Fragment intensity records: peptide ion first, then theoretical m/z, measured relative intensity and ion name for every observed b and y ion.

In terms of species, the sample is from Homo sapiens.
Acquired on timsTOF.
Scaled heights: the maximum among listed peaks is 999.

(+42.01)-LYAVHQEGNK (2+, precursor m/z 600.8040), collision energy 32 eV
mz[319.165] = 401 "b(2)"
mz[390.202] = 362 "b(3)"
mz[447.220] = 999 "y(4)"
mz[575.278] = 803 "y(5)"
mz[712.337] = 558 "y(6)"
mz[754.388] = 401 "b(6)"
mz[882.443] = 490 "y(8)"
mz[883.431] = 783 "b(7)"
mz[1045.506] = 431 "y(9)"
mz[1054.495] = 558 "b(9)"

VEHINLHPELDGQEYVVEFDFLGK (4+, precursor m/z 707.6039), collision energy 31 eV
mz[297.156] = 445 "b(5)^2"
mz[366.177] = 383 "b(3)"
mz[464.287] = 201 "y(4)"
mz[477.750] = 496 "y(8)^2"
mz[527.284] = 387 "y(9)^2"
mz[535.275] = 267 "b(9)^2"
mz[579.314] = 469 "y(5)"
mz[591.817] = 228 "b(10)^2"
mz[608.816] = 372 "y(10)^2"
mz[649.330] = 999 "b(11)^2"
mz[677.841] = 403 "b(12)^2"
mz[706.388] = 349 "b(6)"
mz[726.382] = 779 "y(6)"
mz[741.870] = 651 "b(13)^2"
mz[806.392] = 337 "b(14)^2"
mz[823.391] = 616 "y(14)^2"
mz[843.447] = 201 "b(7)"
mz[855.425] = 356 "y(7)"
mz[887.923] = 887 "b(15)^2"
mz[937.458] = 569 "b(16)^2"
mz[940.500] = 256 "b(8)"
mz[954.493] = 631 "y(8)"
mz[986.992] = 469 "b(17)^2"
mz[1051.513] = 418 "b(18)^2"
mz[1053.562] = 333 "y(9)"
mz[1069.542] = 178 "b(9)"
mz[1216.625] = 139 "y(10)"
mz[1256.095] = 337 "b(21)^2"
mz[1297.654] = 182 "b(11)"

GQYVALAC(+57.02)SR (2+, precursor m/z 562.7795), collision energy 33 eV
mz[262.151] = 150 "y(2)"
mz[349.151] = 139 "b(3)"
mz[422.182] = 105 "y(3)"
mz[448.219] = 124 "b(4)"
mz[493.219] = 351 "y(4)"
mz[519.256] = 142 "b(5)"
mz[606.303] = 476 "y(5)"
mz[632.340] = 70 "b(6)"
mz[677.340] = 999 "y(6)"
mz[776.408] = 295 "y(7)"
mz[863.408] = 139 "b(8)"
mz[939.472] = 55 "y(8)"

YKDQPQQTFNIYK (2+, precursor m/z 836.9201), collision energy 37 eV
mz[292.166] = 635 "b(2)"
mz[310.176] = 756 "y(2)"
mz[407.193] = 271 "b(3)"
mz[423.260] = 812 "y(3)"
mz[535.251] = 299 "b(4)"
mz[537.303] = 635 "y(4)"
mz[632.304] = 523 "b(5)"
mz[684.372] = 635 "y(5)"
mz[760.362] = 355 "b(6)"
mz[888.421] = 579 "b(7)"
mz[913.478] = 859 "y(7)"
mz[1041.536] = 280 "y(8)"
mz[1136.537] = 625 "b(9)"
mz[1138.589] = 850 "y(9)"
mz[1250.580] = 999 "b(10)"
mz[1266.648] = 290 "y(10)"
mz[1363.664] = 392 "b(11)"
mz[1381.675] = 448 "y(11)"

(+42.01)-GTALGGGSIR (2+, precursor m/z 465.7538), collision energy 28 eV
mz[272.124] = 967 "b(3)"
mz[375.235] = 999 "y(3)"
mz[432.257] = 601 "y(4)"
mz[489.278] = 516 "y(5)"
mz[556.273] = 532 "b(7)"
mz[659.383] = 247 "y(7)"
mz[756.389] = 360 "b(9)"

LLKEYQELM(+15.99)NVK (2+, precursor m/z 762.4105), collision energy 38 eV
mz[355.270] = 913 "b(3)"
mz[360.224] = 625 "y(3)"
mz[484.313] = 306 "b(4)"
mz[507.260] = 355 "y(4)"
mz[620.344] = 944 "y(5)"
mz[647.376] = 294 "b(5)"
mz[749.386] = 355 "y(6)"
mz[775.435] = 999 "b(6)"
mz[877.445] = 276 "y(7)"
mz[904.477] = 380 "b(7)"
mz[1040.508] = 184 "y(8)"
mz[1164.597] = 239 "b(9)"
mz[1169.551] = 172 "y(9)"
mz[1278.640] = 325 "b(10)"
mz[1297.646] = 319 "y(10)"

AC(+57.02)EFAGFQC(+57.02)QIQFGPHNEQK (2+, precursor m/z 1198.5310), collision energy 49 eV
mz[404.214] = 999 "y(3)"
mz[518.257] = 250 "y(4)"
mz[809.390] = 632 "y(7)"
mz[956.458] = 601 "y(8)"
mz[1197.601] = 398 "y(10)"

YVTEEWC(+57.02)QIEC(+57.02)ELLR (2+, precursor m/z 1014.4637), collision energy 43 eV
mz[263.139] = 431 "b(2)"
mz[288.203] = 366 "y(2)"
mz[493.229] = 284 "b(4)"
mz[530.330] = 551 "y(4)"
mz[622.272] = 377 "b(5)"
mz[690.360] = 562 "y(5)"
mz[808.351] = 682 "b(6)"
mz[819.403] = 999 "y(6)"
mz[932.487] = 355 "y(7)"
mz[968.382] = 306 "b(7)"
mz[1060.546] = 246 "y(8)"
mz[1096.440] = 660 "b(8)"
mz[1209.525] = 207 "b(9)"
mz[1220.576] = 273 "y(9)"
mz[1406.656] = 229 "y(10)"
mz[1535.698] = 224 "y(11)"

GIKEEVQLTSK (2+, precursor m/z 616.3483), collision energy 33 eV
mz[234.145] = 464 "y(2)"
mz[299.208] = 567 "b(3)"
mz[335.193] = 911 "y(3)"
mz[428.250] = 783 "b(4)"
mz[448.277] = 919 "y(4)"
mz[557.293] = 639 "b(5)"
mz[576.335] = 464 "y(5)"
mz[656.361] = 616 "b(6)"
mz[675.404] = 559 "y(6)"
mz[784.420] = 376 "b(7)"
mz[804.446] = 687 "y(7)"
mz[897.504] = 751 "b(8)"
mz[933.489] = 903 "y(8)"
mz[998.552] = 687 "b(9)"
mz[1061.584] = 999 "y(9)"
mz[1085.584] = 336 "b(10)"

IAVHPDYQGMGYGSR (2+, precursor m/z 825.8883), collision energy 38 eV
mz[421.256] = 675 "b(4)"
mz[482.236] = 702 "y(4)"
mz[539.257] = 209 "y(5)"
mz[633.336] = 338 "b(6)"
mz[727.319] = 999 "y(7)"
mz[855.378] = 344 "y(8)"
mz[924.457] = 675 "b(8)"
mz[1018.441] = 479 "y(9)"
mz[1133.468] = 209 "y(10)"
mz[1230.521] = 459 "y(11)"

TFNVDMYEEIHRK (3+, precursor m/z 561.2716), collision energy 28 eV
mz[363.166] = 358 "b(3)"
mz[440.273] = 721 "y(3)"
mz[487.756] = 999 "y(7)^2"
mz[553.357] = 308 "y(4)"
mz[610.790] = 487 "y(9)^2"
mz[660.324] = 506 "y(10)^2"
mz[682.399] = 382 "y(5)"
mz[717.346] = 789 "y(11)^2"
mz[811.442] = 333 "y(6)"
mz[974.505] = 530 "y(7)"
mz[1105.546] = 160 "y(8)"

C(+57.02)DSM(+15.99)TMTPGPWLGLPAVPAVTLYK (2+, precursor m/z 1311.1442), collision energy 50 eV
mz[423.260] = 999 "y(3)"
mz[524.308] = 589 "y(4)"
mz[791.466] = 649 "y(7)"
mz[890.535] = 529 "y(8)"
mz[1058.625] = 529 "y(10)"
mz[1171.708] = 686 "y(11)"
mz[1228.730] = 559 "y(12)"
mz[1280.474] = 373 "b(11)"
mz[1341.814] = 246 "y(13)"
mz[1393.558] = 552 "b(12)"
mz[1450.580] = 298 "b(13)"
mz[1563.664] = 440 "b(14)"